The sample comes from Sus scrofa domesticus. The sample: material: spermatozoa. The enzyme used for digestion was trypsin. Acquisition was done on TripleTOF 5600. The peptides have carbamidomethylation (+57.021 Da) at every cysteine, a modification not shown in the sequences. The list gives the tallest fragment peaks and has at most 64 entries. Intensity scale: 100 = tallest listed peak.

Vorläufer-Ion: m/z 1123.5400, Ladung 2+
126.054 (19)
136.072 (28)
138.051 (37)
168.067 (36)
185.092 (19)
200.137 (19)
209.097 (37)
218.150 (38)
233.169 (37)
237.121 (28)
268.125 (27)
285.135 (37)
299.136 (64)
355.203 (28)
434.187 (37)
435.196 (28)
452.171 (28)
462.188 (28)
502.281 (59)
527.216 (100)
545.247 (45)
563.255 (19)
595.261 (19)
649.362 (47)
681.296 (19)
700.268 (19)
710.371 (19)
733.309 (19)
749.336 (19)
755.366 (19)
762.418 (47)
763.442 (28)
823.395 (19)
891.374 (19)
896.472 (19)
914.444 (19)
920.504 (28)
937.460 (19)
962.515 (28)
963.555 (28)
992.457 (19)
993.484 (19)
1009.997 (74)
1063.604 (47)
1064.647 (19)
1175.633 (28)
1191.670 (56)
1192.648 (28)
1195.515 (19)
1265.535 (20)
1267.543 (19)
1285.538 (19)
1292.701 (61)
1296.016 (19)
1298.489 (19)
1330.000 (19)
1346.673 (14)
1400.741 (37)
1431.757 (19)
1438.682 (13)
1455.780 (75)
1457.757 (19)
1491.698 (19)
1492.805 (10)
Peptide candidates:
1. (+42.01)-GEPSGGYTYTQTSILFFHAK (90%)
Modified residues: acetylation on the N-terminus | Chemical formula: C104H148N24O32 | Monoisotopic mass: 2245.0691 Da | Mass error: -1.6 ppm | Intensity explained: 35% | From protein: L-lactate dehydrogenase (LDHA, A0A287B2H7) | Position in protein: 2-21 | Organism: Sus scrofa | Stretches of unproven order: G1-G6, Y7-T8, T12-I14, A19-K20
Ion assignments:
126.054 (19) = ?
136.072 (28) = ?
138.051 (37) = ?
168.067 (36) = ?
185.092 (19) = ?
200.137 (19) = ?
209.097 (37) = ?
218.150 (38) = y2
233.169 (37) = ?
237.121 (28) = ?
268.125 (27) = ?
285.135 (37) = ?
299.136 (64) = PSGG internal
355.203 (28) = y3
434.187 (37) = ?
435.196 (28) = ?
452.171 (28) = b5-H2O
462.188 (28) = ?
502.281 (59) = y4
527.216 (100) = b6
545.247 (45) = ?
563.255 (19) = ?
595.261 (19) = ?
649.362 (47) = y5
681.296 (19) = ?
700.268 (19) = ?
710.371 (19) = ?
733.309 (19) = ?
749.336 (19) = ?
755.366 (19) = ?
762.418 (47) = y6
763.442 (28) = ?
823.395 (19) = ?
891.374 (19) = ?
896.472 (19) = ?
914.444 (19) = ?
920.504 (28) = ?
937.460 (19) = ?
962.515 (28) = ?
963.555 (28) = ?
992.457 (19) = ?
993.484 (19) = ?
1009.997 (74) = ?
1063.604 (47) = y9
1064.647 (19) = ?
1175.633 (28) = ?
1191.670 (56) = y10
1192.648 (28) = ?
1195.515 (19) = ?
1265.535 (20) = ?
1267.543 (19) = b12-NH3
1285.538 (19) = ?
1292.701 (61) = y11
1296.016 (19) = ?
1298.489 (19) = ?
1330.000 (19) = ?
1346.673 (14) = ?
1400.741 (37) = ?
1431.757 (19) = ?
1438.682 (13) = ?
1455.780 (75) = y12
1457.757 (19) = ?
1491.698 (19) = ?
1492.805 (10) = ?